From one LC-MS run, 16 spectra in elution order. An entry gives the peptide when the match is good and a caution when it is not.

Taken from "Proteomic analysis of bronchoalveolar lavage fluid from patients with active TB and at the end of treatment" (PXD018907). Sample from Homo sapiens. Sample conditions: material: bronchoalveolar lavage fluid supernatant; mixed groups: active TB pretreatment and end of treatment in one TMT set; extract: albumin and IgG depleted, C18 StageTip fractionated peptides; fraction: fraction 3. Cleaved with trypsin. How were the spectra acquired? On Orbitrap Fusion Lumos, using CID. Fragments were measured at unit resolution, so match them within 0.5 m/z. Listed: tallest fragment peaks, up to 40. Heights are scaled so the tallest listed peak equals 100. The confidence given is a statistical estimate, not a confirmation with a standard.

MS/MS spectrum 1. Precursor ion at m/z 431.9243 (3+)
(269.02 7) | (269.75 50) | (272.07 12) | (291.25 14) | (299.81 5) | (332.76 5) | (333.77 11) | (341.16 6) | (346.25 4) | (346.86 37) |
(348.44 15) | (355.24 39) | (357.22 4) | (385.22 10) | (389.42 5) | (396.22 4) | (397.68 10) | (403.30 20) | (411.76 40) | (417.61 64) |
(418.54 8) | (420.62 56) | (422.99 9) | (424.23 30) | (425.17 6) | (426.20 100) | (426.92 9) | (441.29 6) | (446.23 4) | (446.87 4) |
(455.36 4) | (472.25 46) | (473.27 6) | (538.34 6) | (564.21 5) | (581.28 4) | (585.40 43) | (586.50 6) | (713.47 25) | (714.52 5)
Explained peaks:
- 272.07: y2 +PR
- 385.22: y3 +L
- 472.25: y4 +S
- 585.40: y5 +L
- 713.47: y6 +Q
- 357.22: y6++
- 424.23: b2 +(tmt)-GH
- 581.28: b3 +R(cit)
- 291.25: b3++
- 355.24: b4++ +Q
- 411.76: b5++ +L
- 348.44: y6-H2O++
- 426.92: y7-H2O++
- 396.22: a2
- 426.20: precursor-H2O+++
- 425.17: b2 isotope
- 473.27: y4 isotope
- 586.50: y5 isotope
- 714.52: y6 isotope
Proposed sequence: (tmt)-GHR(cit)QLSLPR
Confidence: 0.90
Could also be: none

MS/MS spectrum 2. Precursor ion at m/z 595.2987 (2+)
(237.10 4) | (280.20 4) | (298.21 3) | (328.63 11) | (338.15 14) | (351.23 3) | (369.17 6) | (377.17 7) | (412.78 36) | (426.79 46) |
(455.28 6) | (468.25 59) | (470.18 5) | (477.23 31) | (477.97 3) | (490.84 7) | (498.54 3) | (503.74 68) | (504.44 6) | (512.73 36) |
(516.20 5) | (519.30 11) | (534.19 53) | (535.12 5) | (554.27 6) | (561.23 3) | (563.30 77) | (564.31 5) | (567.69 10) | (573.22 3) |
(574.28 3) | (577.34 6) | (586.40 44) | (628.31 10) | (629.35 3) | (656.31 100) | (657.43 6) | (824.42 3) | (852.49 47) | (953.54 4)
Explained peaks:
- 237.10: y2 +AM(ox)
- 338.15: y3 +T
- 534.19: y5 +PV
- 519.30: b3 +(tmt)-ASM
- 656.31: b4 +H
- 328.63: b4++
- 852.49: b6 +PV
- 426.79: b6++
- 953.54: b7 +T
- 477.23: b7++
- 512.73: b8++ +A
- 516.20: y5-H2O
- 628.31: a4
- 586.40: precursor-H2O++
- 535.12: y5 isotope
- 657.43: b4 isotope
Proposed sequence: (tmt)-ASMHPVTAM(ox)
Confidence: 0.99
Could also be: none

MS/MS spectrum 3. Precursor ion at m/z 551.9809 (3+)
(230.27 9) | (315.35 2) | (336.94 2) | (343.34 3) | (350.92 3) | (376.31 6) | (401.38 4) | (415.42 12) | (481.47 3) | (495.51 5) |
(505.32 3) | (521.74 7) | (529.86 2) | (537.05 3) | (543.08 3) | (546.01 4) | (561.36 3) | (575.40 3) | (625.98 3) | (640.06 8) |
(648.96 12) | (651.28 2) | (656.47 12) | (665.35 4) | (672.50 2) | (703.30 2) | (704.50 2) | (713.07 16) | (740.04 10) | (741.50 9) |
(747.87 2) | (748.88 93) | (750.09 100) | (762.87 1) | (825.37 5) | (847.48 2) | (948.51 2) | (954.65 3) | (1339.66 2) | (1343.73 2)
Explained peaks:
- 376.31: y1 +K(tmt)
- 505.32: y2 +E
- 665.35: y3 +C(cam)
- 825.37: y4 +C(cam)
- 656.47: y6++ +K(tmt)E
- 343.34: b1 +(tmt)-L
- 350.92: b2++ +K(tmt)
- 415.42: b3++ +E
- 495.51: b4++ +C(cam)
- 575.40: b5++ +C(cam)
- 640.06: b6++ +E
- 315.35: a1
- 672.50: a2
- 546.01: precursor-H2O+++
Proposed sequence: (tmt)-LK(tmt)EC(cam)C(cam)EK(tmt)
Confidence: 0.45
Could also be: (tmt)-IK(tmt)EC(cam)C(cam)EK(tmt) - 0.45
Mass alone cannot separate the I and L versions.

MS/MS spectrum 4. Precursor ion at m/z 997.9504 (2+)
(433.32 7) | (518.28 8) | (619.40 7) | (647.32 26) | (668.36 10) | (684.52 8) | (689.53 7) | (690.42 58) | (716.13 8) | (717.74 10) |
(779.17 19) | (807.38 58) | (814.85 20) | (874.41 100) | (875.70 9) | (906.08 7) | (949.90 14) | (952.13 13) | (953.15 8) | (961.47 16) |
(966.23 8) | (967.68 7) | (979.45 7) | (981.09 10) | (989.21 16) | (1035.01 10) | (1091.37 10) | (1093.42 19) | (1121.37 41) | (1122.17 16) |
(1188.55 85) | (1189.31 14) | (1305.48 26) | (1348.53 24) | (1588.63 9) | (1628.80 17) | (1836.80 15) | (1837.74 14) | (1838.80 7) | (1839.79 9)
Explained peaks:
- 433.32: y2 +GK(tmt)
- 690.42: y4 +PC(cam)
- 874.41: y6 +PS
- 1091.37: y8 +GC(cam)
- 1188.55: y9 +P
- 1348.53: y10 +C(cam)
- 518.28: b2 +(tmt)-C(cam)Q
- 647.32: b3 +E
- 807.38: b4 +C(cam)
- 961.47: b6 +PG
- 1121.37: b7 +C(cam)
- 1305.48: b9 +PS
- 1588.63: y12-NH3
- 619.40: a3
- 779.17: a4
- 1093.42: a7
- 989.21: precursor-H2O++
Proposed sequence: (tmt)-C(cam)QEC(cam)PGC(cam)PSPC(cam)GK(tmt)
Confidence: 0.99
Could also be: none

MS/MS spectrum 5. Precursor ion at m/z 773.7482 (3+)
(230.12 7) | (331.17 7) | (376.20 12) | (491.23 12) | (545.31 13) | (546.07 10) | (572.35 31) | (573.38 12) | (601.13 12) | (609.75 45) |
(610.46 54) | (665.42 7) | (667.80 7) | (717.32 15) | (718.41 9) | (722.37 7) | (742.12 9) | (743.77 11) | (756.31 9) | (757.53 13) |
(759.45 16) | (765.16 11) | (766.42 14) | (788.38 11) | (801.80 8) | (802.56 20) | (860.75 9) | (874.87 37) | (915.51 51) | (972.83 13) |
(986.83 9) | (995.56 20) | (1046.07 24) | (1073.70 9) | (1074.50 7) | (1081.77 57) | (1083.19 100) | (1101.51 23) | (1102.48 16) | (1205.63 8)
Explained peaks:
- 376.20: y1 +K(tmt)
- 572.35: y3 +PV
- 545.31: y5++ +C(cam)K(tmt)
- 609.75: y6++ +E
- 667.80: y7++ +D
- 766.42: y9++ +PT
- 801.80: y10++ +A
- 610.46: y12+++ +PE
- 331.17: b1 +(tmt)-T
- 491.23: b2 +C(cam)
- 717.32: b4 +PE
- 788.38: b5 +A
- 1101.51: b8 +PTD
- 874.87: b11++ +EC(cam)K(tmt)
- 972.83: b13++ +PV
- 757.53: y9-H2O++
- 573.38: y3 isotope
- 718.41: b4 isotope
- 1102.48: b8 isotope
Proposed sequence: (tmt)-TC(cam)PEAPTDEC(cam)K(tmt)PVK(tmt)
Confidence: 0.99
Could also be: none

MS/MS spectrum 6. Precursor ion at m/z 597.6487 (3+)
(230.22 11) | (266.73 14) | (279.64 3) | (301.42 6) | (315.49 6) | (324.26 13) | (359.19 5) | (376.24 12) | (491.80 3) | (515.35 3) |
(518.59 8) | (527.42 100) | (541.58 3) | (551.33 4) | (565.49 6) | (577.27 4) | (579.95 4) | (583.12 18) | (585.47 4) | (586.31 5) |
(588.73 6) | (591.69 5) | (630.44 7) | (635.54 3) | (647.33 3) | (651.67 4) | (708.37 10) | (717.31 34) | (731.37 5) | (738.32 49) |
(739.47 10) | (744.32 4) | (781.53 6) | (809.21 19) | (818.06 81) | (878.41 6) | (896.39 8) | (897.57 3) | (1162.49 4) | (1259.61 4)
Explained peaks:
- 376.24: y1 +K(tmt)
- 266.73: y2++ +R
- 647.33: y3 +N(deam)
- 324.26: y3++
- 491.80: y6++ +SFT
- 527.42: y7++ +A
- 635.54: y9++ +TD
- 717.31: y10++ +Y
- 359.19: b1 +(tmt)-E
- 738.32: b4 +YTD
- 809.21: b5 +A
- 896.39: b6 +S
- 1259.61: b9 +FTN(deam)
- 515.35: y2-NH3
- 731.37: y4-NH3
- 591.69: precursor-H2O+++
- 739.47: b4 isotope
- 897.57: b6 isotope
Proposed sequence: (tmt)-EYTDASFTN(deam)RK(tmt)
Confidence: 0.99
Could also be: none

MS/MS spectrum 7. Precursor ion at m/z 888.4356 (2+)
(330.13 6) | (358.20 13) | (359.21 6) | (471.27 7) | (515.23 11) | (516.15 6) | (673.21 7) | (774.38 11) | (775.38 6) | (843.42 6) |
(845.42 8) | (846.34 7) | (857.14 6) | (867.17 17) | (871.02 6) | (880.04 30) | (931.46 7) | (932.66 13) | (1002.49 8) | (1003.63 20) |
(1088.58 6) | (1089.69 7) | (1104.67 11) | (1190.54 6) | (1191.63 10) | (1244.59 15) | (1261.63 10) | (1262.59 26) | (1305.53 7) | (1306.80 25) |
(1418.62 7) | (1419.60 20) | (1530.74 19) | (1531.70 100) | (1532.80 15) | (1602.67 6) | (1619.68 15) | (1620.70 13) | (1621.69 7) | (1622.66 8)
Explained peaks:
- 515.23: y5
- 673.21: y7 +SA
- 774.38: y8 +T
- 845.42: y9 +A
- 1088.58: y11 +GW
- 1305.53: y13 +GC(cam)
- 1418.62: y14 +L
- 358.20: b1 +(tmt)-Q
- 471.27: b2 +L
- 931.46: b6
- 1002.49: b7 +A
- 1190.54: b9 +TS
- 1261.63: b10 +A
- 1530.74: b13 +PGN(deam)
- 1244.59: b10-NH3
- 330.13: a1
- 775.38: y8 isotope
Proposed sequence: (tmt)-QLGC(cam)GWATSAPGN(deam)AR
Confidence: 0.95
Could also be: none

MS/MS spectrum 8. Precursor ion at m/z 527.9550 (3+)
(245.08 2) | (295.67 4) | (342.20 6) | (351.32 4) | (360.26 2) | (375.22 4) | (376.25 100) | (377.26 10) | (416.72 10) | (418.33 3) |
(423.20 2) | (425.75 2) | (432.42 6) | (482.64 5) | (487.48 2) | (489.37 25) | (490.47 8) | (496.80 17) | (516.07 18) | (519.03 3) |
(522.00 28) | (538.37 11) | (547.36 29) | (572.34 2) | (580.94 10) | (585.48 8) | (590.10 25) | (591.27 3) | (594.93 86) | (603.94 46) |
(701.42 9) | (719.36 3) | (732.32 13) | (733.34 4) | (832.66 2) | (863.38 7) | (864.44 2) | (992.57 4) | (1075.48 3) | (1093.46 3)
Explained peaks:
- 376.25: y1 +K(tmt)
- 489.37: y2 +L
- 295.67: y3++ +T
- 719.36: y4 +E
- 425.75: y5++ +M
- 732.32: b6
- 863.38: b7 +M
- 432.42: b7++
- 992.57: b8 +E
- 496.80: b8++
- 1093.46: b9 +T
- 547.36: b9++
- 603.94: b10++ +L
- 572.34: y3-H2O
- 701.42: y4-H2O
- 416.72: y5-H2O++
- 1075.48: b9-H2O
- 538.37: b9-H2O++
- 594.93: b10-H2O++
- 522.00: precursor-H2O+++
- 377.26: y1 isotope
- 490.47: y2 isotope
- 733.34: b6 isotope
- 864.44: b7 isotope
Proposed sequence: AREDIFMETLK(tmt)
Confidence: 0.99
Could also be: none

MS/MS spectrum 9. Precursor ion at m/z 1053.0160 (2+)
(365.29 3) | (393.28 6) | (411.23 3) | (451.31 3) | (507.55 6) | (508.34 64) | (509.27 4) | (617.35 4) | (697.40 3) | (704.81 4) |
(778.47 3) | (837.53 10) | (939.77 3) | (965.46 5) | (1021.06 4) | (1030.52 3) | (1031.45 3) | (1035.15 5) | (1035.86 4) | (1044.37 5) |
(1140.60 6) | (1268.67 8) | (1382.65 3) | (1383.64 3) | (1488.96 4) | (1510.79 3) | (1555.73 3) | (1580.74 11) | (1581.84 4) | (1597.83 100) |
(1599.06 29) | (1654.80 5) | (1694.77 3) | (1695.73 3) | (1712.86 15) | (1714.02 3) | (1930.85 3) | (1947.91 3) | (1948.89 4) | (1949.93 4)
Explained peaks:
- 451.31: y3 +LYR
- 697.40: y5 +FV
- 1140.60: y9
- 1268.67: y10 +Q
- 1382.65: y11 +N
- 1510.79: y12 +Q
- 1597.83: y13 +S
- 1712.86: y14 +N(deam)
- 393.28: b1 +(tmt)-Y
- 508.34: b2 +N(deam)
- 837.53: b5 +SQN
- 965.46: b6 +Q
- 1555.73: b11
- 1654.80: b12 +V
- 1930.85: b14 +LY
- 1580.74: y13-NH3
- 1694.77: y14-H2O
- 365.29: a1
- 509.27: b2 isotope
- 1383.64: y11 isotope
- 1581.84: y13-NH3 isotope
- 1714.02: y14 isotope
Proposed sequence: (tmt)-YN(deam)SQNQSNNQFVLYR
Confidence: 0.85
Could also be: (tmt)-YNSQN(deam)QSNNQFVLYR - 0.10
Localization is not certain.

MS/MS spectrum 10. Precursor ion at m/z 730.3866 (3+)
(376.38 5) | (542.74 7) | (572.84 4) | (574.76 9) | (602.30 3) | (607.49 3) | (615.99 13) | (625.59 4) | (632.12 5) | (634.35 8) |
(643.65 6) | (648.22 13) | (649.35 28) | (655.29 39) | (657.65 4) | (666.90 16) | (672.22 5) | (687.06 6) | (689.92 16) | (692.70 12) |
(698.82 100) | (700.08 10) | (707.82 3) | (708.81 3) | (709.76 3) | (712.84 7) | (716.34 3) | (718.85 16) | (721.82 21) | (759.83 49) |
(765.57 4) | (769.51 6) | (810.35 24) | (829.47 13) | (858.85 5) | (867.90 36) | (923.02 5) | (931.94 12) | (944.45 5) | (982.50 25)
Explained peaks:
- 759.83: y11++
- 810.35: y12++ +T
- 867.90: y13++ +D
- 931.94: y14++ +Q
- 692.70: y16+++ +LT
- 672.22: b6
- 655.29: y15+++ or b6-NH3
Proposed sequence: ILTQDTPEFFIDQGHAK(tmt)
Confidence: 0.75
Could also be: something else - 0.25

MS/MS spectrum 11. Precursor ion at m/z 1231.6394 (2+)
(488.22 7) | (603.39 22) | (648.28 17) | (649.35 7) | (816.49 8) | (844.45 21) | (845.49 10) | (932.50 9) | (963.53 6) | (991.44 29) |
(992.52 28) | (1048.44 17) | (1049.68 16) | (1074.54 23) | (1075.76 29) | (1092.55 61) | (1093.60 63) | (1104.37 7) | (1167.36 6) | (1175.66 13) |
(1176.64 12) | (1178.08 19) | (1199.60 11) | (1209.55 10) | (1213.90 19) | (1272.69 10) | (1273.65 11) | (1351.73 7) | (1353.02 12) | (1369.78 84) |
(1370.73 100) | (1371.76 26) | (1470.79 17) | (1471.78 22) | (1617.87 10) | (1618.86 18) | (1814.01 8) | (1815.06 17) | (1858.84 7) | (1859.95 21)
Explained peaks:
- 603.39: y3 +QVK(tmt)
- 932.50: y6 +TLD
- 1175.66: y9 +GGE
- 1272.69: y10 +P
- 1369.78: y11 +P
- 1470.79: y12 +T
- 1617.87: y13 +F
- 1814.01: y15 +PV
- 488.22: b2 +(tmt)-EE
- 648.28: b3 +C(cam)
- 844.45: b5 +PV
- 991.44: b6 +F
- 1092.55: b7 +T
- 1858.84: b15
- 1351.73: y11-H2O
- 1074.54: b7-H2O
- 816.49: a5
- 963.53: a6
- 649.35: b3 isotope
- 845.49: b5 isotope
Proposed sequence: (tmt)-EEC(cam)PVFTPPGGETLDQVK(tmt) selected as M+1
Confidence: 0.99
Could also be: none

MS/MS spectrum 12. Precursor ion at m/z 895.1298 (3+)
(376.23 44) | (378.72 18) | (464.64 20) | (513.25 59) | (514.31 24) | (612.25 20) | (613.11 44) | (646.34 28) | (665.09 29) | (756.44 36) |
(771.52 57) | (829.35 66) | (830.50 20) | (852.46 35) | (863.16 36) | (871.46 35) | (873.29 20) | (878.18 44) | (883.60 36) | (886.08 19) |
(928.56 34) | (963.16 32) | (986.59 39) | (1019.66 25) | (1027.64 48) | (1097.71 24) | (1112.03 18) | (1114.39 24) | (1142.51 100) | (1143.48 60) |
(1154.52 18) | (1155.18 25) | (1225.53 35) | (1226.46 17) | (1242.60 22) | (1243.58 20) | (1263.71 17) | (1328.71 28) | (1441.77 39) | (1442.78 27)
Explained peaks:
- 376.23: y1 +K(tmt)
- 513.25: y2 +H
- 612.25: y3 +V
- 756.44: y5 +GS
- 378.72: y5++
- 871.46: y6 +D
- 986.59: y7 +D
- 1114.39: y8 +Q
- 1242.60: y9 +Q
- 771.52: y11++ +WI
- 878.18: y13++ +VD
- 1027.64: b8
- 1142.51: b9 +D
- 1328.71: b10 +W
- 665.09: b10++
- 1441.77: b11 +I
- 1154.52: b19++
- 829.35: b6 or y12++
- 514.31: y2 isotope
- 1143.48: b9 isotope
- 1243.58: y9 isotope
- 1442.78: b11 isotope
Proposed sequence: (tmt)-AEVNADVVDWIQQDDGSVHK(tmt)
Confidence: 0.99
Could also be: none

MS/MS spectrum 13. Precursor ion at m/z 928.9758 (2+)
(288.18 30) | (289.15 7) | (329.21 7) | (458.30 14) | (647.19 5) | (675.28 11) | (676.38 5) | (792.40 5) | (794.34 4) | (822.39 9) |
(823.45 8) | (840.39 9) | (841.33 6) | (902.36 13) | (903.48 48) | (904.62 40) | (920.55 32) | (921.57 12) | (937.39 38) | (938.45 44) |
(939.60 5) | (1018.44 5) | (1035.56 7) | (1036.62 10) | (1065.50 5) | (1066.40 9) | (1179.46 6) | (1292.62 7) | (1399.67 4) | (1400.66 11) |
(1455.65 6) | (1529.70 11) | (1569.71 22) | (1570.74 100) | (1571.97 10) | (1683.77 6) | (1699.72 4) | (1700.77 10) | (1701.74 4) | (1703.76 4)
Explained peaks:
- 288.18: y2 +IR
- 792.40: y6
- 920.55: y7 +Q
- 1035.56: y8 +N(deam)
- 1399.67: y11 +GC(cam)F
- 329.21: b1 +(tmt)-V
- 458.30: b2 +E
- 675.28: b4 +GC(cam)
- 822.39: b5 +F
- 937.39: b6 +N(deam)
- 1065.50: b7 +Q
- 1569.71: b11
- 903.48: y7-NH3
- 1018.44: y8-NH3
- 647.19: a4
- 794.34: a5
- 676.38: b4 isotope
- 921.57: y7 isotope
Proposed sequence: (tmt)-VEGC(cam)FN(deam)QLLYDIR
Confidence: 0.99
Could also be: none

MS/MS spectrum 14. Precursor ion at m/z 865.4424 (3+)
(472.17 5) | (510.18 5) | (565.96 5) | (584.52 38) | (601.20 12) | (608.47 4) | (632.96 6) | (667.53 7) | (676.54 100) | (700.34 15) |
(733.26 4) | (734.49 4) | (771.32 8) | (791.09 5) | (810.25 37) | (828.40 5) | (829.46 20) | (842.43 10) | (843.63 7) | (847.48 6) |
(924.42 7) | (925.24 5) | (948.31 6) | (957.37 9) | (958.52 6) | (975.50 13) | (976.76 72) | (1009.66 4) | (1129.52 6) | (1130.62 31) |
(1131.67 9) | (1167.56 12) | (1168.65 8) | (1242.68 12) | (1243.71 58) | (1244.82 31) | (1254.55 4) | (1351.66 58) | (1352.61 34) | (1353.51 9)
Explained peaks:
- 472.17: y3 +C(cam)HR
- 601.20: y4 +E
- 700.34: y5 +V
- 771.32: y6 +A
- 842.43: y7 +A
- 957.37: y8 +D
- 1167.56: y10 +PL
- 584.52: y10++
- 1254.55: y11 +S
- 1351.66: y12 +P
- 676.54: y12++
- 810.25: y15++ +PGI
- 829.46: b5
- 1130.62: b8 +FPG
- 1243.71: b9 +I
- 667.53: y12-H2O++
- 1131.67: b8 isotope
- 1168.65: y10 isotope
- 1244.82: b9 isotope
- 1352.61: y12 isotope
Proposed sequence: (tmt)-LLQ(deam)DEFPGIPSPLDAAVEC(cam)HR
Confidence: 0.80
Could also be: something else - 0.20

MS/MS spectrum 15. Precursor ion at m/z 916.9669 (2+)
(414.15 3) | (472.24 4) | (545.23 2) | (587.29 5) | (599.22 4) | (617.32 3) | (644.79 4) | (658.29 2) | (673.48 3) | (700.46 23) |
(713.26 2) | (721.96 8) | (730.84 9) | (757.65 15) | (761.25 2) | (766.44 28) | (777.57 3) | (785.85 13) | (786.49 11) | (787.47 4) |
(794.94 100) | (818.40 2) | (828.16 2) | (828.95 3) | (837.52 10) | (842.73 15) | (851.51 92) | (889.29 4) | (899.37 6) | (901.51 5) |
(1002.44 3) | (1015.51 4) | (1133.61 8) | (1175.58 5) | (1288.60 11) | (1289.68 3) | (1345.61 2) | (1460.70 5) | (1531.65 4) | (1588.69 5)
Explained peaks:
- 545.23: y6
- 658.29: y7 +L
- 818.40: y8 +C(cam)
- 1133.61: y11 +SNN
- 472.24: b2 +(tmt)-EL
- 587.29: b3 +D
- 700.46: b4 +L
- 787.47: b5 +S
- 901.51: b6 +N
- 1015.51: b7 +N
- 1175.58: b8 +C(cam)
- 1288.60: b9 +L
- 1345.61: b10 +G
- 1460.70: b11 +D
- 1531.65: b12 +A
- 1588.69: b13 +G
- 1289.68: b9 isotope
Proposed sequence: (tmt)-ELDLSNNC(cam)LGDAGIL
Confidence: 0.99
Could also be: none

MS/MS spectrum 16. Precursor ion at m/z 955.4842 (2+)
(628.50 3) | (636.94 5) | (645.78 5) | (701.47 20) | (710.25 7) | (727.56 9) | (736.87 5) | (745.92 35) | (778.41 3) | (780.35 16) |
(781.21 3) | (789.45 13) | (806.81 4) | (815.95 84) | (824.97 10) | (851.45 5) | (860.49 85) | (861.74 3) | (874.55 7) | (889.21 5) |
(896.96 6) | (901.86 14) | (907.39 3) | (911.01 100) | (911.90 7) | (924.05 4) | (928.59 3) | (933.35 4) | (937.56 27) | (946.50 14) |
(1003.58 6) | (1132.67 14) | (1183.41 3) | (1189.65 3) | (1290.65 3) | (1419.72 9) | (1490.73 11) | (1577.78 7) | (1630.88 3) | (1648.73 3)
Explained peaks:
- 778.41: y9
- 907.39: y10 +E
- 1183.41: y12 +FE
- 628.50: b4
- 727.56: b5 +V
- 874.55: b6 +F
- 1003.58: b7 +E
- 1132.67: b8 +E
- 1189.65: b9 +G
- 1290.65: b10 +T
- 1419.72: b11 +E
- 1490.73: b12 +A
- 1577.78: b13 +S
- 1648.73: b14 +A
- 1630.88: b14-H2O
- 946.50: precursor-H2O++
Proposed sequence: (tmt)-AVLDVFEEGTEASAATA
Confidence: 0.90
Could also be: none